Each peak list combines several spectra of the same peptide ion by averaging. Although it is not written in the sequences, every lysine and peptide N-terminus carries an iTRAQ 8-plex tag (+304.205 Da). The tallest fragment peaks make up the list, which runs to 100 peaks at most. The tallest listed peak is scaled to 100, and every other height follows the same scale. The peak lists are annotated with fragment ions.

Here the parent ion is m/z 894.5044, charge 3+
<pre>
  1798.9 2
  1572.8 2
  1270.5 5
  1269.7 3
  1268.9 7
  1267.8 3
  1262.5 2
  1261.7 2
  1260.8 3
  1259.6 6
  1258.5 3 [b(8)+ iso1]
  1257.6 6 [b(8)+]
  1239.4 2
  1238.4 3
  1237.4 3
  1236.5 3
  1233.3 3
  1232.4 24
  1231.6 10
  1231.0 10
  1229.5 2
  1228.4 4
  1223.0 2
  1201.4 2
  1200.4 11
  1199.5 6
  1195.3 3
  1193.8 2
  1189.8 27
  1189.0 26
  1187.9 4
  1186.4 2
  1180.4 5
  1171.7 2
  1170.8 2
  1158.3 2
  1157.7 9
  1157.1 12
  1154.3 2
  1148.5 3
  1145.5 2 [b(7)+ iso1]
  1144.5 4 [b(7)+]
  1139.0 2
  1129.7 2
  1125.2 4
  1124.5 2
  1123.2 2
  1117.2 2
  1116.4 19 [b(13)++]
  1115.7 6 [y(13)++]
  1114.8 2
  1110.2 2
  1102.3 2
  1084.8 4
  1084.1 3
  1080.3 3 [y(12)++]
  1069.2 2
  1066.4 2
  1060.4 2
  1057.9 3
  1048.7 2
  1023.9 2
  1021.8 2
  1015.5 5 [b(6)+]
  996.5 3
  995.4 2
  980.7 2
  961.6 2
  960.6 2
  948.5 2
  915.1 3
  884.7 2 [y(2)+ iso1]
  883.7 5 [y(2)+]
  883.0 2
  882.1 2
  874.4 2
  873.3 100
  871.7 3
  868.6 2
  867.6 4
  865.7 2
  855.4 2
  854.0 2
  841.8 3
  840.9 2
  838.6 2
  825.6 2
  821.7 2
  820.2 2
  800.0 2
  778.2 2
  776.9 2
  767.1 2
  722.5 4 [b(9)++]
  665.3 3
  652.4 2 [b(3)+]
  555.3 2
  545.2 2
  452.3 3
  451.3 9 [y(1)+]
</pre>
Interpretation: M[Oxidation]AEYAEELWELLKK
Assignment confidence: 90%
Elemental formula: C102[13C]21H197N26[15N]3O34S
Cleavages seen: 9 of 13
Source protein: Ferredoxin--NADP reductase, leaf isozyme 1, chloroplastic (LFNR1, Q9FKW6)
Protein positions: 297-310
Organism: Arabidopsis thaliana

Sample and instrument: The sample was taken from Arabidopsis thaliana. The peptide ions were fragmented by CID. Low-resolution MS/MS; allow 0.5 m/z on fragment masses.